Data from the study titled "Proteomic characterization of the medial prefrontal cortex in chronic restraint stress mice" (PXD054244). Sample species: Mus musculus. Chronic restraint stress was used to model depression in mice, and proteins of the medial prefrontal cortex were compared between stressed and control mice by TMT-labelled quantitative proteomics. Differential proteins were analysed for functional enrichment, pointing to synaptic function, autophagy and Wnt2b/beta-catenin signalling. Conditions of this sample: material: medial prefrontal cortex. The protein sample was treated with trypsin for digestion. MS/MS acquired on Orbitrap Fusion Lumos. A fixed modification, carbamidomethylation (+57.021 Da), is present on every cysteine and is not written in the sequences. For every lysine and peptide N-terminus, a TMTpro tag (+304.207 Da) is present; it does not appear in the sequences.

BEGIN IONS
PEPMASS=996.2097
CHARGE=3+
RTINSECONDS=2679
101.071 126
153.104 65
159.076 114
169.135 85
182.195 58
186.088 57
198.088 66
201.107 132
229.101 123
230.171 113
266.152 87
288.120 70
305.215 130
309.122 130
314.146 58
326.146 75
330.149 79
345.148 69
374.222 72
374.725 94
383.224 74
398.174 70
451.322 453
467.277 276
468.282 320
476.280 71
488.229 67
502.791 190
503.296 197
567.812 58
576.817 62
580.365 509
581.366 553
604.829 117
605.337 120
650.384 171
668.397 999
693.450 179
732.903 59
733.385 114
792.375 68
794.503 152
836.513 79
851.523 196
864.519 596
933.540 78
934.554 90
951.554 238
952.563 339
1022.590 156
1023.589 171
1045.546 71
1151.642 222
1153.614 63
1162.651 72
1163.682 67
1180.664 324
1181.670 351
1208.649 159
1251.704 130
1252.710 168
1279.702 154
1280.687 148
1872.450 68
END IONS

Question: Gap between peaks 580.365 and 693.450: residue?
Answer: Taking the difference yields 113.085, in agreement with leucine or isoleucine (L/I), residue mass 113.084.

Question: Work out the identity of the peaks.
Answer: y1 +K 451.322, y2 +E 580.365, y3 +I 693.450, y4 +T 794.503, y5 +G 851.523, y6 +T 952.563, y8 +PM 1180.664, y9 +A 1251.704, b1 +Y 468.282, b2 +L 581.366, b3 +S 668.397, b5 +PV 864.519, b6 +S 951.554, b7 +A 1022.590, b8 +E 1151.642, b9 +G 1208.649, b10 +A 1279.702, y6-H2O 934.554, y8-H2O 1162.651, b3-H2O 650.384, b6-H2O 933.540, internal SA 159.076, internal QG 186.088, internal PM-CO 201.107, internal PM 229.101, internal SAE 288.120, internal GAQG 314.146, internal PMT 330.149, imm Q 101.071, cleaved tag 305.215, b7 isotope 1023.589, y8 isotope 1181.670, y9 isotope 1252.710

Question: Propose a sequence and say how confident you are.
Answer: YLSPVSAEGAQGGTIAPMTGTIEK (secure)

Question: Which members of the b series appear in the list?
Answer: b1, b2, b3, b5, b6, b7, b8, b9 and b10.